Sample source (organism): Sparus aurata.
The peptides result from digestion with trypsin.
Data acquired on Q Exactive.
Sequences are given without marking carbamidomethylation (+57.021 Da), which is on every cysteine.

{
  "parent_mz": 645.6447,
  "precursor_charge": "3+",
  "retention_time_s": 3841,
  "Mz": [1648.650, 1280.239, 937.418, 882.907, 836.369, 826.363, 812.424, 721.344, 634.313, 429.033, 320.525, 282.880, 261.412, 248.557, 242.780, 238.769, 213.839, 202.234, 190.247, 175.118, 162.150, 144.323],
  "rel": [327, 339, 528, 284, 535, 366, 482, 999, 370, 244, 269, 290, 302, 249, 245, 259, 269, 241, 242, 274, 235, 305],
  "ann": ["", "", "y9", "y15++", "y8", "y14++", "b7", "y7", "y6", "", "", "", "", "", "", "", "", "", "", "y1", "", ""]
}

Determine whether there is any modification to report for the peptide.
Nope.

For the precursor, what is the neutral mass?
1933.912 Da [(m/z − 1.00728) × 3].

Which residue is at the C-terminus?
Arginine (R).

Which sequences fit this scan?
GLIDRQEWTDSGSVSER (firm)